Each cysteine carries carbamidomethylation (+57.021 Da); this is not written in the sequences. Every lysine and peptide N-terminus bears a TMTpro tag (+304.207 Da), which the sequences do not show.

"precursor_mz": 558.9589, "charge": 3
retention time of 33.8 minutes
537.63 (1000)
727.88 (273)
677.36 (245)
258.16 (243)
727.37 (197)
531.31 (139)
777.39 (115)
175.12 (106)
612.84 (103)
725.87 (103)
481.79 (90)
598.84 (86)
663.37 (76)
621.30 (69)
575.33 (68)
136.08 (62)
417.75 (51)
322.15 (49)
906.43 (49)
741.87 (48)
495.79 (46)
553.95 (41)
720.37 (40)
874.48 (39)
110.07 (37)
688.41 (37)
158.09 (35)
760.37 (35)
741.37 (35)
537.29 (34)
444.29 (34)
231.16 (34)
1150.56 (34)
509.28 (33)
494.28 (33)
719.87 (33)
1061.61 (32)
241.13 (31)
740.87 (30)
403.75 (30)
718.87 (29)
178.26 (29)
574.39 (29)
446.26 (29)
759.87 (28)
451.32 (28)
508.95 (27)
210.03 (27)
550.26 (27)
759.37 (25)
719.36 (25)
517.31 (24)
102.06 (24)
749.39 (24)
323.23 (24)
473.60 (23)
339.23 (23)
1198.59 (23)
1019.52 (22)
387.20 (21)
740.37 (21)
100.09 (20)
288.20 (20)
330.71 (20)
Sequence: RMIEGVAYEM[+15.9949]R
Confidence: 99%
Molecular formula: C65[13C]7H120N18[15N]2O21S2
Calculated mass: 1673.8554 Da
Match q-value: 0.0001
Protein's organism: Mus musculus
Observed mass: 1673.855 Da
What each peak is:
102.06: E immonium
136.08: Y immonium
158.09: y1-NH3
175.12: y1
231.16: b1++
258.16: y2-CH4SO
322.15: y2
387.20: y3-CH4SO
417.75: b4++
446.26: b5++
495.79: b6++
531.31: b7++
537.63: p-CH4SO+++
550.26: y4-CH4SO
575.33: b2-NH3
612.84: b8++
621.30: y5-CH4SO
677.36: b9++
688.41: b3-NH3
720.37: y6-CH4SO
741.87: b10-H2O++
777.39: y7-CH4SO
874.48: b5-NH3
906.43: y8-CH4SO
1019.52: y9-CH4SO
1061.61: b7
1150.56: y10-CH4SO

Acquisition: The material is from Mus musculus. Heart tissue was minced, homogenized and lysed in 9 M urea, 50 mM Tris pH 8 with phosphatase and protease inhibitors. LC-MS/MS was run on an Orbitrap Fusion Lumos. Recorded for this sample: material: heart. Peptides were generated by digestion with trypsin. Fragmentation by HCD; spectra measured on Orbitrap Fusion Lumos.